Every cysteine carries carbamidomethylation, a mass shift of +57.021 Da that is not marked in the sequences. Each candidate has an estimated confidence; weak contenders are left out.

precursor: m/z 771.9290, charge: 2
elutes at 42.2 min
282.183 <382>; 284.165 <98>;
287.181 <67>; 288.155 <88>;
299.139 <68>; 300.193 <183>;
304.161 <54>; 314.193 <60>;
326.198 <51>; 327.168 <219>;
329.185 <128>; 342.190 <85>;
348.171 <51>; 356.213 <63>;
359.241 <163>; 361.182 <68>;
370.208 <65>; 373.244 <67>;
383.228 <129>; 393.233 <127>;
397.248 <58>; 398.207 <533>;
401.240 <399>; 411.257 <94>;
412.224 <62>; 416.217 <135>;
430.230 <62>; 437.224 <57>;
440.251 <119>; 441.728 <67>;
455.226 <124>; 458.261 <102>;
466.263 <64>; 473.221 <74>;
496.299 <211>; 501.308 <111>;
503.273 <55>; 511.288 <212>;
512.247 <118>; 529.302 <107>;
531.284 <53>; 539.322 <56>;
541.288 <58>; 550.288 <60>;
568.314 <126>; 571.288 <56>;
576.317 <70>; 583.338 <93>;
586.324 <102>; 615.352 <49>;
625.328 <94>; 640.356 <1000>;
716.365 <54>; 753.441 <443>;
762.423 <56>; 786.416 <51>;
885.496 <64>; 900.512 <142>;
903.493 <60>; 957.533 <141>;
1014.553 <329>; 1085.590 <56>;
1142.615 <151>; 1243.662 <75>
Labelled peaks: y3+ at 359.241 | y4+ at 496.299 | y5+ at 583.338 | y6+ at 640.356 | y7+ at 753.441 | y8+ at 900.512 | y9+ at 957.533 | y10+ at 1014.553 | y11+ at 1085.590 | y12+ at 1142.615 | y13+ at 1243.662 | b3+ at 300.193 | b4+ at 401.240 | b5+ at 458.261 | b6+ at 529.302 | b7+ at 586.324 | b10+ at 903.493 | b3-H2O+ at 282.183 | b4-H2O+ at 383.228 | b5-H2O+ at 440.251 | b6-H2O+ at 511.288 | b7-H2O+ at 568.314 | b8-H2O+ at 625.328 | b10-H2O+ at 885.496 | a4+ at 373.244 | a6+ at 501.308 | internal SVT at 288.155 | internal VTGA at 329.185
Interpretation: ISVTGAGGFIGSHIAR - 0.99
Mods: none
Precursor error: +7.8 ppm
Bonds covered: 11 of 15
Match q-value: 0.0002
Protein: NAD-dependent epimerase/dehydratase domain-containing protein (LOC123450602, M0W5U3)
Order taken from the database: I1-V3, I14-R16

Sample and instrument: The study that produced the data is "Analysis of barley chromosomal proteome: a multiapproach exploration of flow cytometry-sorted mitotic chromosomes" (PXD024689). This one is from Hordeum vulgare. The study characterises the proteome of barley mitotic metaphase chromosomes purified by flow cytometric sorting, testing several nuclease-assisted protein extraction and peptide fractionation protocols. Enrichment of chromosomal proteins was assessed against the original root-tip homogenate and the chromosome-depleted fraction. Sample details: strain: Morex. Digestion was done with trypsin. The instrument in this experiment was maXis.